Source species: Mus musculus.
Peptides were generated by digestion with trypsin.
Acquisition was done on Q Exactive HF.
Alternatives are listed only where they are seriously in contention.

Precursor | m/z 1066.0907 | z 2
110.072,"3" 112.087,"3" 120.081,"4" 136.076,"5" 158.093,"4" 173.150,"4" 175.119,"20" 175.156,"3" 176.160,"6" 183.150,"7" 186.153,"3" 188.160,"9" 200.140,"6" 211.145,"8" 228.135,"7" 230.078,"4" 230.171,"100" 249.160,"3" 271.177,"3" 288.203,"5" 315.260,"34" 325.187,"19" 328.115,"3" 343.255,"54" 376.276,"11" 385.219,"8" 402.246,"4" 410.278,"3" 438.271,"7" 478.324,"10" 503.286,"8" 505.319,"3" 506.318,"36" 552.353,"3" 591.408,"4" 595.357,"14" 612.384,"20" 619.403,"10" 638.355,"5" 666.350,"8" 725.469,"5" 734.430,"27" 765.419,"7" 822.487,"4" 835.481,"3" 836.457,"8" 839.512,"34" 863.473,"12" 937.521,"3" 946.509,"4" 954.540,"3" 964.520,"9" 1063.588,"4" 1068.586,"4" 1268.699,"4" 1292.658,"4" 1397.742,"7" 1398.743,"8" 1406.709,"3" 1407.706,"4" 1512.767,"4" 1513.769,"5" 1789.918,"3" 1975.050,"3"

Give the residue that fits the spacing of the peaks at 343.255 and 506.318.
Between the peaks lies a gap of 163.063, matching tyrosine (Y), for which the residue mass is 163.063.

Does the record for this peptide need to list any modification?
Yes, namely a TMT 6/10/11-plex tag on the N-terminus.

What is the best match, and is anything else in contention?
1. (tmt)-LYIDETVNDNIPLNLR (confidence 99%)

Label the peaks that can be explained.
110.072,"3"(?) 112.087,"3"(immonium R-NH3) 120.081,"4"(?) 136.076,"5"(immonium Y) 158.093,"4"(y1-NH3) 173.150,"4"(?) 175.119,"20"(y1) 175.156,"3"(?) 176.160,"6"(?) 183.150,"7"(internal IP-CO) 186.153,"3"(?) 188.160,"9"(?) 200.140,"6"(internal NI-CO) 211.145,"8"(internal IP) 228.135,"7"(internal NI) 230.078,"4"(internal ND) 230.171,"100"(intact tag) 249.160,"3"(?) 271.177,"3"(y2-NH3) 288.203,"5"(y2) 315.260,"34"(a1) 325.187,"19"(internal NIP) 328.115,"3"(?) 343.255,"54"(b1) 376.276,"11"(?) 385.219,"8"(y3-NH3) 402.246,"4"(y3) 410.278,"3"(?) 438.271,"7"(internal NIPL) 478.324,"10"(a2) 503.286,"8"(?) 505.319,"3"(?) 506.318,"36"(b2) 552.353,"3"(?) 591.408,"4"(a3) 595.357,"14"(y5-NH3) 612.384,"20"(y5) 619.403,"10"(b3) 638.355,"5"(?) 666.350,"8"(?) 725.469,"5"(y6) 734.430,"27"(b4) 765.419,"7"(?) 822.487,"4"(y7-NH3) 835.481,"3"(a5) 836.457,"8"(?) 839.512,"34"(y7) 863.473,"12"(b5) 937.521,"3"(y8-NH3) 946.509,"4"(b6-H2O) 954.540,"3"(y8) 964.520,"9"(b6) 1063.588,"4"(b7) 1068.586,"4"(y9) 1268.699,"4"(y11) 1292.658,"4"(b9) 1397.742,"7"(y12) 1398.743,"8"(y12 isotope) 1406.709,"3"(b10) 1407.706,"4"(b10 isotope) 1512.767,"4"(y13) 1513.769,"5"(y13 isotope) 1789.918,"3"(?) 1975.050,"3"(?)

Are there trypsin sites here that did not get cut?
No missed sites.